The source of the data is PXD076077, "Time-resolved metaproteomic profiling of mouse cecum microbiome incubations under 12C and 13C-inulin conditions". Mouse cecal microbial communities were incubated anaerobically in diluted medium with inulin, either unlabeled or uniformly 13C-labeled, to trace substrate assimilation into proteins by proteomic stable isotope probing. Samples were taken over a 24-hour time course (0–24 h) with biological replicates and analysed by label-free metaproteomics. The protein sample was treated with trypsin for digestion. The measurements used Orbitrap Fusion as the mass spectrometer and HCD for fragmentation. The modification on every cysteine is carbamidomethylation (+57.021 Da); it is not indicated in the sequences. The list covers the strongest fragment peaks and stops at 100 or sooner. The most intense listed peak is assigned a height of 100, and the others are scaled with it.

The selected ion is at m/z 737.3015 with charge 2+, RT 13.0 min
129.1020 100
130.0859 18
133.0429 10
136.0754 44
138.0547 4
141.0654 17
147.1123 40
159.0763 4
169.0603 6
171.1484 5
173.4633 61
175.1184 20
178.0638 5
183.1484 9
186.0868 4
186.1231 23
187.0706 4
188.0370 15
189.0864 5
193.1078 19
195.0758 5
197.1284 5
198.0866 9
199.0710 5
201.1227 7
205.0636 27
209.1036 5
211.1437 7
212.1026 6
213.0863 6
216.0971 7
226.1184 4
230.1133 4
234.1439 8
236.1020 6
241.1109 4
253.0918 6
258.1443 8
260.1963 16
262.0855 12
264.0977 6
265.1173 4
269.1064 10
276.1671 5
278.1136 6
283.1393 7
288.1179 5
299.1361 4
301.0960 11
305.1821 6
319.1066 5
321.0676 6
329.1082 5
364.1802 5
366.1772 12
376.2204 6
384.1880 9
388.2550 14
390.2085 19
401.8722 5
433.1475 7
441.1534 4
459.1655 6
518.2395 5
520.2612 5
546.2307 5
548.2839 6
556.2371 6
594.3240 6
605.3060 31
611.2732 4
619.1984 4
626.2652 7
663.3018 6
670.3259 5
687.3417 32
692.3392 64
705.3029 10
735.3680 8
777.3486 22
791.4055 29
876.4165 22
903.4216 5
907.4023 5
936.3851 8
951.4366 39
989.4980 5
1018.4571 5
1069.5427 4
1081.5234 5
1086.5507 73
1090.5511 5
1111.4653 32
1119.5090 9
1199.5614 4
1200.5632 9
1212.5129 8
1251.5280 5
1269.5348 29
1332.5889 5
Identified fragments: y1-H2O at 129.10, y1-NH3 at 130.09, C(cam) immonium at 133.04, b2-CH4SO at 141.07, y1 at 147.11, b3-CH4SO at 198.09, b2 at 205.06, y2 at 260.20, b3 at 262.09, b4-CH4SO at 299.14, internal-GTC-H2O at 301.10, internal-GTC at 319.11, y4 at 388.26, b5-CH4SO at 459.17, y5 at 548.28, y10^2 at 556.24, y6 at 605.31, b6-CH4SO at 619.20, y12-H2O^2 at 626.27, y7 at 692.34, parent-CH4SO^2 at 705.30, y8 at 791.41, y9 at 951.44, y10 at 1111.47, y11 at 1212.51, y12-H2O at 1251.53, y12 at 1269.53
Interpretation: GM(ox)GTCCVSGCGAIK
Estimated probability: 99%
Chemical formula: C55H96N18O21S4 | Monoisotopic mass: 1472.5880 Da | Precursor mass error: +0.3 ppm | Backbone bonds with an ion: 11 of 13 | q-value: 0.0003 | Measured neutral mass: 1472.588 Da | Order not fixed by the main ion series: G1-M2, G11-A12